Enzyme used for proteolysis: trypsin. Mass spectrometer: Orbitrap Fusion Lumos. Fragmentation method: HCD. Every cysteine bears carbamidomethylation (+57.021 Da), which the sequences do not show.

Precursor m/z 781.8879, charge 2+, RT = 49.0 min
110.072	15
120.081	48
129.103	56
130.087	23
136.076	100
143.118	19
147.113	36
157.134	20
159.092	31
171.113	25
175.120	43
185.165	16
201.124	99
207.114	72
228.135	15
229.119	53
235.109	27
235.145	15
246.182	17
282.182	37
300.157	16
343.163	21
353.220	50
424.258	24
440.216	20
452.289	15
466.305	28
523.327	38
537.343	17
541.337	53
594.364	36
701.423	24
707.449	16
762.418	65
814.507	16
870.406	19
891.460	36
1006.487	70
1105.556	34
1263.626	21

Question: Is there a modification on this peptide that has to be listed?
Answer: The answer is no.

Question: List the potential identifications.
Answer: DLAGTVDEPVYIDR - 99%

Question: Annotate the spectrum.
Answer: 175.120 is y1 | 762.418 is y6 | 891.460 is y7 | 1006.487 is y8 | 1105.556 is y9 | 1263.626 is y11 | 229.119 is b2 | 300.157 is b3 | 440.216 is b5-H2O | 201.124 is a2 | 136.076 is imm. Y

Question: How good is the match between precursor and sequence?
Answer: The calculated value is m/z 781.8885, and the resulting error is -0.7 ppm.

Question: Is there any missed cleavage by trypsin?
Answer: None.

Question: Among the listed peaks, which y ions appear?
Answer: y1, y6, y7, y8, y9 and y11.

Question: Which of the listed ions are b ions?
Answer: b2 and b3.